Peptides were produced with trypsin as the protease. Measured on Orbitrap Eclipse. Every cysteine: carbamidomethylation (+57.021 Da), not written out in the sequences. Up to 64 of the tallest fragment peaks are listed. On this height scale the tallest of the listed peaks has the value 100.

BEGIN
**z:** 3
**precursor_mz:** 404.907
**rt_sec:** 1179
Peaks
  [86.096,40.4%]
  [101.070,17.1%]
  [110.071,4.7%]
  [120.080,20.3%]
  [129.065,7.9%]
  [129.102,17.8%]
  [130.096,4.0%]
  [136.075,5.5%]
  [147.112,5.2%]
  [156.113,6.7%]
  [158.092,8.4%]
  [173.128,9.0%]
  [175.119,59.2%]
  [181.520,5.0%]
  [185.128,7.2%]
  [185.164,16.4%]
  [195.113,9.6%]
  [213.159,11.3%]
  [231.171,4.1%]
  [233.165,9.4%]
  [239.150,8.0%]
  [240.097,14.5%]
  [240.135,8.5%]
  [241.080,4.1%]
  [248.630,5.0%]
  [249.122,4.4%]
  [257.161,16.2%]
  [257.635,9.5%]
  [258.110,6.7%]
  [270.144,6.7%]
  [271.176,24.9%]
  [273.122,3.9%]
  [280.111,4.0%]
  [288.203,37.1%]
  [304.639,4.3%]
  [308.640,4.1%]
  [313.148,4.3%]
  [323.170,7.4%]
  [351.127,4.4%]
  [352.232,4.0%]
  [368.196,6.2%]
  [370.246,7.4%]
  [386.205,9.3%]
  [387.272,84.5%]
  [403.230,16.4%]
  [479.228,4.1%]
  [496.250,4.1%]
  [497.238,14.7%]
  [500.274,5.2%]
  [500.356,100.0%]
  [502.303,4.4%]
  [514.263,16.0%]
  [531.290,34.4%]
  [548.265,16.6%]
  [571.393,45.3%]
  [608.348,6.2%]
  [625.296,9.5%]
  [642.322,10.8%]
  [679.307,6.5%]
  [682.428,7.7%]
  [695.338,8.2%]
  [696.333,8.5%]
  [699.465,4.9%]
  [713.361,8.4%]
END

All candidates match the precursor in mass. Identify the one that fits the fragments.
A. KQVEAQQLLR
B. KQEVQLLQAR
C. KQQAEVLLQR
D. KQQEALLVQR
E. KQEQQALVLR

The answer is E.

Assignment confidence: high, 99%
Fragment matches:
y1: 175.12
y2: 288.20
y3: 387.27
y4: 500.36
y5: 571.39
b2: 257.16
b3: 386.21
b4: 514.26
b4²⁺: 257.64
b5: 642.32
b6: 713.36
y1-NH3: 158.09
y2-NH3: 271.18
y3-NH3: 370.25
y6-NH3: 682.43
b2-H2O: 239.15
b2-NH3: 240.14
b2-H2O²⁺: 120.08
b3-H2O: 368.20
b4-H2O: 496.25
b4-NH3: 497.24
b4-H2O²⁺: 248.63
b4-NH3²⁺: 249.12
b5-NH3: 625.30
b5-NH3²⁺: 313.15
b6-NH3: 696.33
internal AL: 185.13
internal LV-CO: 185.16
internal LV: 213.16
internal QE-H2O: 240.10
internal QE: 258.11
imm(L/I): 86.10
imm(Q): 101.07